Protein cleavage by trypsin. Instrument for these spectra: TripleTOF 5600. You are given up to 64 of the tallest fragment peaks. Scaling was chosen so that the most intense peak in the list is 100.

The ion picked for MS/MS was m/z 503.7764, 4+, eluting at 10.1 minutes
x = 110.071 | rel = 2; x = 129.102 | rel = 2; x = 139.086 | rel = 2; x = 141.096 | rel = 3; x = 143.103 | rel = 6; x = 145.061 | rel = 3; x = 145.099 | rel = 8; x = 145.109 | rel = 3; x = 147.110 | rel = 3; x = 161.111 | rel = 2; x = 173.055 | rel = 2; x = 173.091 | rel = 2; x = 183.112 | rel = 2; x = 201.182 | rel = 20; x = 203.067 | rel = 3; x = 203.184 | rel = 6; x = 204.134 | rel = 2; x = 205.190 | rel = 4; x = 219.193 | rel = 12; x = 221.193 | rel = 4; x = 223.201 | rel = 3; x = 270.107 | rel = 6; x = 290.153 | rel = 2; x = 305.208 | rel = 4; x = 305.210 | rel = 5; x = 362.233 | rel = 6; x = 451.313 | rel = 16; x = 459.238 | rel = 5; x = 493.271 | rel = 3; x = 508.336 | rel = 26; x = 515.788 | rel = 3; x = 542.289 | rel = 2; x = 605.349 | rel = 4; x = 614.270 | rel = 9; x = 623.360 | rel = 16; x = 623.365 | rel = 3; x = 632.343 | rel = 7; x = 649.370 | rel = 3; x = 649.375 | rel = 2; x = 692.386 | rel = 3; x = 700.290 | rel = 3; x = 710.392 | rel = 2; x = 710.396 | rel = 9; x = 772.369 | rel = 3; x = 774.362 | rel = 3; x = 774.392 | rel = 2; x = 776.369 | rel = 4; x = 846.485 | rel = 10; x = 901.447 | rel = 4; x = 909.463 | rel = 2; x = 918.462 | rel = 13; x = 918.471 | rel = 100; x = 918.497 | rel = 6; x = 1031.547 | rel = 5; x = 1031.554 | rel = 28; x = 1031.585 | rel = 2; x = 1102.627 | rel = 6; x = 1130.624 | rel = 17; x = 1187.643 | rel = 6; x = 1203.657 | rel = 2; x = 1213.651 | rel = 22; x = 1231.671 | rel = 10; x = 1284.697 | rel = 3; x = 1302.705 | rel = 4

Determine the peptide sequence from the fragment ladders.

The precursor at m/z 503.7764 with charge 4+ has a neutral mass of 2011.076 Da.

Reading from the C-terminal end, the y series starts at water plus a proton (19.018):
y1 451.313: +432.295 = K(+304.21)
y2 508.336: +57.023 = G
y3 623.365: +115.029 = perhaps D
y4 710.396: +87.031 = S
Last y ion to whole peptide (MH+): 1301.69 = residues left unassigned

b series read N-terminus first; origin at a proton (1.007):
b1 362.233: +361.226 = G with the terminal +304.21
b2 493.271: +131.038 = M
b3 649.375: +156.104 = R
b? 918.471: +269.096 = residues left unassigned
b? 1031.554: +113.083 = L/I
b? 1130.624: +99.070 = V
b? 1231.671: +101.047 = T
b? 1302.705: +71.034 = A

That gives (+304.21)-GMR[269.096 Da]LVTAS[115.029 Da]GK(+304.21); these steps do not settle the rest. Mass does not tell L from I, so L stands for either.

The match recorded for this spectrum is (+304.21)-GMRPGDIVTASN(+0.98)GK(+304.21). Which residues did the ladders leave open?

269.096: PGD, 269.101 by calculation
115.029: N(+0.98), 115.027 by calculation
Calculated mass 2011.098 Da; observed 2011.076 Da.

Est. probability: 95%
Other candidates: (+304.21)-GMRPGDIVTASNGK(+304.21) isolated at M+1 - 5%
Ions assigned (best match): internal-GD-CO (145.061), internal-TA-CO (145.099), internal-GD (173.055), internal-TA (173.091), internal-SN(+0.98) (203.067), internal-PGD (270.107), tag ion (305.210), b1 (362.233), y1 (451.313), b2 (493.271), y2 (508.336), y3-H2O (605.349), y3 (623.365), b3-NH3 (632.343), b3 (649.375), y4-H2O (692.386), y4 (710.396), b6-NH3 (901.447), b6 (918.471), b7 (1031.554), a8 (1102.627), b8 (1130.624), b9-H2O (1213.651), b9 (1231.671), b10-H2O (1284.697), b10 (1302.705)